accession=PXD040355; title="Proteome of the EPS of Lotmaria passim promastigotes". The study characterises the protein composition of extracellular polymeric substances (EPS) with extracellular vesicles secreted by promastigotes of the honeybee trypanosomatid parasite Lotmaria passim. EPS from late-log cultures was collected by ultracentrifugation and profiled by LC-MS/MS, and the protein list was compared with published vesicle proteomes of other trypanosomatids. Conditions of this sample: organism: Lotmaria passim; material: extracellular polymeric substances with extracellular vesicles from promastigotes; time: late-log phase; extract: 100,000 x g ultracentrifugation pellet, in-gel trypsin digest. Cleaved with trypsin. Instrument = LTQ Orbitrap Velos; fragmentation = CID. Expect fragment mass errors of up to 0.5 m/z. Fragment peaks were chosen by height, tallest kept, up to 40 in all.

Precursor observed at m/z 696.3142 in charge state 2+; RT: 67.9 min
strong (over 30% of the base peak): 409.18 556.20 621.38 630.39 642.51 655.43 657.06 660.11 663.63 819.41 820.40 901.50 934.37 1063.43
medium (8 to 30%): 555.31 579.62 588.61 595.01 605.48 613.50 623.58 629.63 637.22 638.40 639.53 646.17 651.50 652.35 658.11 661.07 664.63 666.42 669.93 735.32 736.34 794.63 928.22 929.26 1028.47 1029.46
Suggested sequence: NTLENYTFSM(ox)R
Confidence in the match: almost certain, 99%
Mods: oxidation on M10
Formula: C59H90N16O21S
Calculated monoisotopic mass: 1390.6187 Da
Explained intensity: 23%
Backbone bonds with an ion: 7 of 10
Stretches of unproven order: T2-L3, S9-R11
Assigned peaks: 409.18 = y3, 555.31 = b5-NH3, 556.20 = y4, 639.53 = y10^2+, 735.32 = b6, 820.40 = y6, 934.37 = y7, 1063.43 = y8